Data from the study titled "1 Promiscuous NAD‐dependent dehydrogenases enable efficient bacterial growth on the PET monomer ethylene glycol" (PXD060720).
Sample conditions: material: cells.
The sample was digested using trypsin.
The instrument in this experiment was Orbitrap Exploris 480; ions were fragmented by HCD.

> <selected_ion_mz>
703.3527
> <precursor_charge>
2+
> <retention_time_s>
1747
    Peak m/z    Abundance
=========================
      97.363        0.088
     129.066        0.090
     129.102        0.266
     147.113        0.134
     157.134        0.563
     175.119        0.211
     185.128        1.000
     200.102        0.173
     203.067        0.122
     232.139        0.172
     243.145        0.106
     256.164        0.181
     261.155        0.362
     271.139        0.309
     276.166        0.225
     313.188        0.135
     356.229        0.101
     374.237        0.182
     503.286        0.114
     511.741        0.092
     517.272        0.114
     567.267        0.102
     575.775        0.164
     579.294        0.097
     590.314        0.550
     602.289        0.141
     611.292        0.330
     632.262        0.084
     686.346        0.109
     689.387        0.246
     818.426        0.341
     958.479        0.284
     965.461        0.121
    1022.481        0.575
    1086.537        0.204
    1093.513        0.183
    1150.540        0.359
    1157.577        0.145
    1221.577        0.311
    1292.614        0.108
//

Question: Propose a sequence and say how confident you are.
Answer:
1. IAAGAGM[Oxidation]EVSELNK (99%)

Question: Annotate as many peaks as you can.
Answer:
y1: 147.113
y2: 261.155
y3: 374.237
y4: 503.286
y5: 590.314
y6: 689.387
y7: 818.426
y8: 965.461
y9: 1022.481
y9++: 511.741
y10: 1093.513
y11: 1150.540
y11++: 575.775
y12: 1221.577
y12++: 611.292
y13: 1292.614
b2: 185.128
b3: 256.164
b4: 313.188
y1-H2O: 129.102
y2-H2O: 243.145
y3-H2O: 356.229
y9-CH4SO: 958.479
y11-CH4SO: 1086.537
y12-CH4SO: 1157.577
y12-CH4SO++: 579.294
y12-H2O++: 602.289
a2: 157.134
internal AG: 129.066
internal AAG: 200.102
internal AAGA: 271.139

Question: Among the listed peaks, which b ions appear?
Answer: b2, b3 and b4.

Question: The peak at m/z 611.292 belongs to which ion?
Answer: The peak at m/z 611.292 is the ion y12++, which here means the last 12 residues (AGAGMEVSELNK), charge 2+.